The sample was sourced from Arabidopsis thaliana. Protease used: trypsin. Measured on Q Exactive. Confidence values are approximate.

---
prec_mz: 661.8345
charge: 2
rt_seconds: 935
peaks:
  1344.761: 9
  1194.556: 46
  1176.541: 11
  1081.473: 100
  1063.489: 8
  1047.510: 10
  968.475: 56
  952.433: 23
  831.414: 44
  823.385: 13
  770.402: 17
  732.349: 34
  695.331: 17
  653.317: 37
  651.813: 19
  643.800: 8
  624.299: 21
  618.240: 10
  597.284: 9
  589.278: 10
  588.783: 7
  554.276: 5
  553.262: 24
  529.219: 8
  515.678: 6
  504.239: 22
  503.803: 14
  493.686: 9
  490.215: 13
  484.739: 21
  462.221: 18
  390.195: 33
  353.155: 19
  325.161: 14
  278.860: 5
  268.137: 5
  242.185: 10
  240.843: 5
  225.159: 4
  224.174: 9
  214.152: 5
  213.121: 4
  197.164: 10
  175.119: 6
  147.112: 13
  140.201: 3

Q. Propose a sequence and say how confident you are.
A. KIEEQAAYNEK (near certain)

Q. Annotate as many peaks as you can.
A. 147.112 is y(1) | 224.174 is b(2)-H2O | 225.159 is b(2)-NH3 | 242.185 is b(2) | 390.195 is y(3) | 553.262 is y(4) | 588.783 is b(10)++ | 589.278 is y(10)-NH3++ | 624.299 is y(5) | 653.317 is precursor-NH3++ | 695.331 is y(6) | 770.402 is b(7) | 823.385 is y(7) | 952.433 is y(8) | 1047.510 is b(9) | 1081.473 is y(9) | 1176.541 is b(10) | 1194.556 is y(10)

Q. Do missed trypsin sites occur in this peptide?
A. It contains 1, located after K1.

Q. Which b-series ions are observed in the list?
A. b2, b7, b9 and b10.

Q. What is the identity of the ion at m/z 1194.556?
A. It is y(10) at m/z 1194.556: the last 10 residues (IEEQAAYNEK), charge 1+.

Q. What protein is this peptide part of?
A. F15O4.28 (Q9LQF7), residues 497 to 507; it is shared, with other genes numbering 5.